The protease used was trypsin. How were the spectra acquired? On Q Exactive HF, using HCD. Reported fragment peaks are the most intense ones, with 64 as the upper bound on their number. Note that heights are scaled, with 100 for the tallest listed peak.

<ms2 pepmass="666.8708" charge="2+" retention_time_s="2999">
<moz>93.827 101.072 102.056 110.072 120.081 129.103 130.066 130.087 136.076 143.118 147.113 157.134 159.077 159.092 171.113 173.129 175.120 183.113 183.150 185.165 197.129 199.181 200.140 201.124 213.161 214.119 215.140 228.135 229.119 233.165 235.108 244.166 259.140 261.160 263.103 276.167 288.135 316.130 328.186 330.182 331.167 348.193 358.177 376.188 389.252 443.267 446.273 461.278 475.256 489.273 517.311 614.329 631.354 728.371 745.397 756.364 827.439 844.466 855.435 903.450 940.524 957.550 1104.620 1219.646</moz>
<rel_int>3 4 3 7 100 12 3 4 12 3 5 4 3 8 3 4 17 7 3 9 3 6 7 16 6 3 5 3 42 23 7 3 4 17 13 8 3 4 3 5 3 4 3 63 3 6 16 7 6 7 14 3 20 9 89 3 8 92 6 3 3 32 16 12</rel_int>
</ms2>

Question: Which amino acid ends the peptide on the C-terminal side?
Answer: R, arginine.

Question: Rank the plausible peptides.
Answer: IDFLVNNAGITR
Match confidence: 0.99

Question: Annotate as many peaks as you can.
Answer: y1+ at 175.120 | y2+ at 276.167 | y3+ at 389.252 | y4+ at 446.273 | y5+ at 517.311 | y6+ at 631.354 | y7+ at 745.397 | y8+ at 844.466 | y9+ at 957.550 | y10+ at 1104.620 | y11+ at 1219.646 | b2+ at 229.119 | b3+ at 376.188 | b4+ at 489.273 | y2-NH3+ at 259.140 | y6-NH3+ at 614.329 | y7-NH3+ at 728.371 | y8-NH3+ at 827.439 | y9-NH3+ at 940.524 | b3-H2O+ at 358.177 | a2+ at 201.124 | a3+ at 348.193 | a4+ at 461.278 | internal GI-CO at 143.118 | internal GI at 171.113 | internal LV-CO at 185.165 | internal IT-H2O at 197.129 | internal LV at 213.161 | internal VN at 214.119 | internal IT at 215.140 | internal FL-CO at 233.165 | internal DF-CO at 235.108 | internal FL at 261.160 | internal DF at 263.103 | internal DFLV at 475.256 | immonium F at 120.081

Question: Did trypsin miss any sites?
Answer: None were missed.